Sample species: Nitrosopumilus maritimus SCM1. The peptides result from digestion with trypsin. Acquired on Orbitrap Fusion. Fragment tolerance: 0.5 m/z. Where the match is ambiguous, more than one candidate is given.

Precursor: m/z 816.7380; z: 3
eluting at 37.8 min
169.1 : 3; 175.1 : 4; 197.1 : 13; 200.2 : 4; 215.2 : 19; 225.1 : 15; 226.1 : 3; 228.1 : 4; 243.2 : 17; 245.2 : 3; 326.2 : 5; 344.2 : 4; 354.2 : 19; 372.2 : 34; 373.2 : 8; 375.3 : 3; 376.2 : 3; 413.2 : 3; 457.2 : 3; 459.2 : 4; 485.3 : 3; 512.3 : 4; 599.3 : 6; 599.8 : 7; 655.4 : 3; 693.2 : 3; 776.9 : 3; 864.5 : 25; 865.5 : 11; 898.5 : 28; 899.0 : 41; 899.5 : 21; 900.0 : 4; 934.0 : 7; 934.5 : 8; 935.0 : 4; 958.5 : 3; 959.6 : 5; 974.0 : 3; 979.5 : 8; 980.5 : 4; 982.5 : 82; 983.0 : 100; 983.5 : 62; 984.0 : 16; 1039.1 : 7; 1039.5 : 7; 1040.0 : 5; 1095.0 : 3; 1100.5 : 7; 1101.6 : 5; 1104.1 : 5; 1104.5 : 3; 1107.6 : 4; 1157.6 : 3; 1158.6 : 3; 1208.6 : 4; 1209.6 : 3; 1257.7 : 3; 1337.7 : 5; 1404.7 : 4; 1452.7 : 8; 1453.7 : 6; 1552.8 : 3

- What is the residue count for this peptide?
  It has 21 residues.

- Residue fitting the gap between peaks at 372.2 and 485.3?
  The gap is 113.1, which matches leucine or isoleucine (L/I), residue mass 113.1.

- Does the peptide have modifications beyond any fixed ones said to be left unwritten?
  No, there is none to report.

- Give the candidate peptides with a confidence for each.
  {"ELEIPAPFVDETKDPQSYVDR": 0.99}

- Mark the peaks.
  175.1: y1
864.5: y7
979.5: y8
1107.6: y9
1208.6: y10
1337.7: y11
1452.7: y12
898.5: y15²⁺
934.0: y16²⁺
982.5: y17²⁺
1039.1: y18²⁺
243.2: b2
372.2: b3
485.3: b4
225.1: b2-H2O
354.2: b3-H2O
215.2: a2
344.2: a3
373.2: b3+i
865.5: y7+i
980.5: y8+i
1209.6: y10+i
1453.7: y12+i